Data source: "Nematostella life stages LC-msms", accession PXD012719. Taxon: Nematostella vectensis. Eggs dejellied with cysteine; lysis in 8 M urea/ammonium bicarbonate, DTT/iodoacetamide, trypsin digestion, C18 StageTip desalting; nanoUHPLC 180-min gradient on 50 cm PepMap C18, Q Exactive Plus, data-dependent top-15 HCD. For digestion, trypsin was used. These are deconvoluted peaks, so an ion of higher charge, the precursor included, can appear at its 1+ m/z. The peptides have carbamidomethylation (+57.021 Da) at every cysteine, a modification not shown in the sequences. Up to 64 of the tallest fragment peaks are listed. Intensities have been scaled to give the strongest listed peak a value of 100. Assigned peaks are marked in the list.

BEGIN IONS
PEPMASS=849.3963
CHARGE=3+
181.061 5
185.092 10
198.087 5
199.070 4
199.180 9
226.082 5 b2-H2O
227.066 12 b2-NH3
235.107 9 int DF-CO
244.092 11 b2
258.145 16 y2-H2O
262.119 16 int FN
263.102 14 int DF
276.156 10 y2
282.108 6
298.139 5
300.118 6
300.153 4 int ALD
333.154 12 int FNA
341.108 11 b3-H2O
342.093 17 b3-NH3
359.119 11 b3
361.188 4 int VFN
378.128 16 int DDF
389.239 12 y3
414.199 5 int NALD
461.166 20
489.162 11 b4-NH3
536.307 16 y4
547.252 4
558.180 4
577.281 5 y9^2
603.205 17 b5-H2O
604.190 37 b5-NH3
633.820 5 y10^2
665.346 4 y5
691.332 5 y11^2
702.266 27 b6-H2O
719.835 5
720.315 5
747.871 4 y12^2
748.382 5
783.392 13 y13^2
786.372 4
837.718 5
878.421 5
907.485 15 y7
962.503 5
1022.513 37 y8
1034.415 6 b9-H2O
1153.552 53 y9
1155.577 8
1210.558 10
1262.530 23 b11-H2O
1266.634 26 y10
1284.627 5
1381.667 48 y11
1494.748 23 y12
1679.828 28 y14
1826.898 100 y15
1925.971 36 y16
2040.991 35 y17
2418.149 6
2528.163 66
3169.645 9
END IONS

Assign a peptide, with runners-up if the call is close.
QDDFDVFNALDLMDNKEFLEK (very strong)

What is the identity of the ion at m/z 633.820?
The identity of the m/z 633.820 peak is y10^2: the last 10 residues (LMDNKEFLEK), charge 2+.

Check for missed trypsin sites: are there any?
The sequence shows 1: after K16.